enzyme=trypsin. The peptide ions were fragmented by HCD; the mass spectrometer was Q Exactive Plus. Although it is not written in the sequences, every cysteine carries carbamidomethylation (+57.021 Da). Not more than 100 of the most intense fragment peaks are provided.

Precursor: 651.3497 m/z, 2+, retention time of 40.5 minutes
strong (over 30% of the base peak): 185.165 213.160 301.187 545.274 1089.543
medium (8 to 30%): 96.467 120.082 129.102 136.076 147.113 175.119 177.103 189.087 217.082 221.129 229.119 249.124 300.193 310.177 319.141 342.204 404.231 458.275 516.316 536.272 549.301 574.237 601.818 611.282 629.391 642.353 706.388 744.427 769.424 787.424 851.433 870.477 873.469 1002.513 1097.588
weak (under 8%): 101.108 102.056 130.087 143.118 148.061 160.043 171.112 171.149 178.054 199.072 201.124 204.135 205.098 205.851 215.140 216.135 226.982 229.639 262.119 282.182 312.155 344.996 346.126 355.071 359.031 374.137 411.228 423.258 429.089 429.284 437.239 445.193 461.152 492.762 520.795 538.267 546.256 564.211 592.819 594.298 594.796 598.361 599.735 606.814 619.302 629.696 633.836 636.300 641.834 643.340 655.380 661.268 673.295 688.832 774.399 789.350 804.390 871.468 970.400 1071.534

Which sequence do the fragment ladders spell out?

The 2+ precursor at m/z 651.3497 corresponds to a neutral mass of 1300.685 Da.

Start at 19.018 (water plus a proton) and follow the y series from the C-terminus:
y1 147.113: +128.095 = K
y2 204.135: +57.022 = G
y3 301.187: +97.052 = P
y4 429.284: +128.097 = K
y5 516.316: +87.032 = S
y7 744.427: +228.111 = a gap, perhaps D + L/I, or E + V, or M + P
y8 873.469: +129.042 = E
y9 1002.513: +129.044 = E
y10 1089.543: +87.030 = S
Beyond the last y ion, up to the whole peptide (MH+): 212.15 = a gap, perhaps L/I + V

Series: b; read from: N-terminus; start: a proton (1.007):
b2 213.160: +212.153 = a gap, perhaps L/I + V
b3 300.193: +87.033 = S

Putting the steps together: [212.153 Da]SEE[228.111 Da]SKPGK. This is not a full sequence.

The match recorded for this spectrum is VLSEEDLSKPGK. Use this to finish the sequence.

212.153: VL, 212.152 by calculation
228.111: DL, 228.111 by calculation
Whole peptide: calculated 1300.687 Da, measured 1300.685.

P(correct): 99%
What each peak is:
m/z 101.108: imm(K)
m/z 102.056: imm(E)
m/z 129.102: y1-H2O
m/z 130.087: y1-NH3
m/z 147.113: y1
m/z 185.165: a2
m/z 189.087: internal SE-CO
m/z 199.072: internal SE-H2O
m/z 201.124: internal LS
m/z 204.135: y2
m/z 213.160: b2
m/z 216.135: internal SK
m/z 217.082: internal SE
m/z 229.119: internal DL
m/z 282.182: b3-H2O
m/z 300.193: b3
m/z 301.187: y3
m/z 346.126: internal SEE
m/z 411.228: b4-H2O
m/z 429.284: y4
m/z 437.239: y8²⁺
m/z 445.193: internal EDLS
m/z 461.152: internal SEED
m/z 516.316: y5
m/z 536.272: y10-H2O²⁺
m/z 545.274: y10²⁺
m/z 592.819: y11-H2O²⁺
m/z 601.818: y11²⁺
m/z 642.353: prec-H2O²⁺
m/z 744.427: y7
m/z 873.469: y8
m/z 1002.513: y9
m/z 1071.534: y10-H2O
m/z 1089.543: y10